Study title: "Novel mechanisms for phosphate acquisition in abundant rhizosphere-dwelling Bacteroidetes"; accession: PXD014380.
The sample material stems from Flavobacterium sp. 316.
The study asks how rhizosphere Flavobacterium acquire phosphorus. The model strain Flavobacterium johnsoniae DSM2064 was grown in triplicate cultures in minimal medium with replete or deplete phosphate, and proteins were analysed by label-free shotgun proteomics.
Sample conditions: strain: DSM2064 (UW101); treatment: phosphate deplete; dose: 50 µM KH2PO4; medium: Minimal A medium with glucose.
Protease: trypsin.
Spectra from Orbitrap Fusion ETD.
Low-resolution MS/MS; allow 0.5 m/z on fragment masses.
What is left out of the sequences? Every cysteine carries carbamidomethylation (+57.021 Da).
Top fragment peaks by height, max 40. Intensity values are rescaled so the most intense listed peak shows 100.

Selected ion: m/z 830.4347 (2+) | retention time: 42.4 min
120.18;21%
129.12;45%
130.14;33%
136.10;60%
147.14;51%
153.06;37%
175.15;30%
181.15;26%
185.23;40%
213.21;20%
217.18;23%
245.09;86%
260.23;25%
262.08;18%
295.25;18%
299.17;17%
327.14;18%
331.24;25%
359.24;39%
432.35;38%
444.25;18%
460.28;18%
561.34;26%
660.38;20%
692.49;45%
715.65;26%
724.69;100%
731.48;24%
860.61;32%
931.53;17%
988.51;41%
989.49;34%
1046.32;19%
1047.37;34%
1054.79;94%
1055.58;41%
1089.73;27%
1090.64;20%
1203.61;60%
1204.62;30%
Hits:
* VLPM[+15.9949]NTGAEAVETALK, high
PTMs: oxidation on M4
Chemical formula: C71H122N18O25S
Monoisotopic mass: 1658.8549 Da
Intensity explained: 46%
Ions assigned: 724.69 [y14++]; 1203.61 [y12]; 147.14 [y1]; 129.12 [y1-H2O]; 988.51 [y10]; 185.23 [a2]; 432.35 [y4]; 860.61 [y8]; 1204.62 [y12 M+1]; 1089.73 [y11]; 561.34 [y5]; 331.24 [y3]; 260.23 [y2]; 731.48 [y7]; 213.21 [b2]; 1090.64 [y11 M+1]; 660.38 [y6]; 931.53 [y9]